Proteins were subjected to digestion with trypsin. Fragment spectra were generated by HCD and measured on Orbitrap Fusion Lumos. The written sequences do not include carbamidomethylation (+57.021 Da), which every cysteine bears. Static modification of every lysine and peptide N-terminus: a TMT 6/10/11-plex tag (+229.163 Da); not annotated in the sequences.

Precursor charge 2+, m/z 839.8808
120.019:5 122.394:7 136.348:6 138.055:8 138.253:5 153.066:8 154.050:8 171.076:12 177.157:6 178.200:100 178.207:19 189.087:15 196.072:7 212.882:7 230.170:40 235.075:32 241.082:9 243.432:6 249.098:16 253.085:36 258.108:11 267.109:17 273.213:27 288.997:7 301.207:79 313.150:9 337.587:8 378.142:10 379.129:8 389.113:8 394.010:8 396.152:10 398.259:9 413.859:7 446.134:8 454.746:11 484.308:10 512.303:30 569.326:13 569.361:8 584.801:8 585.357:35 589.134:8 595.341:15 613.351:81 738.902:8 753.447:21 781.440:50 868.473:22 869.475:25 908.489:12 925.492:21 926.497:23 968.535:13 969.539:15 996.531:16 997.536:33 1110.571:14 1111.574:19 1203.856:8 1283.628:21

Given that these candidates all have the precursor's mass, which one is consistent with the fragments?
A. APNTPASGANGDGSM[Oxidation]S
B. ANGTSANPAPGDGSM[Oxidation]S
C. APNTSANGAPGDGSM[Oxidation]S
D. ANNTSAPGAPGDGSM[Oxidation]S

A, peptide APNTPASGANGDGSM[Oxidation]S. Matching b and y ions: 10 for A, 3 for B, 6 for C and 3 for D.

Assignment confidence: very high
Peaks accounted for:
* 253.085 = y2
* 301.207 = b1
* 398.259 = b2
* 512.303 = b3
* 613.351 = b4
* 781.440 = b6
* 868.473 = b7
* 925.492 = b8
* 996.531 = b9
* 1110.571 = b10
* 189.087 = y2-CH4SO
* 235.075 = y2-H2O
* 379.129 = y4-H2O
* 595.341 = b4-H2O
* 273.213 = a1
* 484.308 = a3
* 585.357 = a4
* 753.447 = a6
* 968.535 = a9
* 313.150 = PNT internal
* 230.170 = whole tag
* 926.497 = b8 M+1
* 969.539 = a9 M+1
* 1111.574 = b10 M+1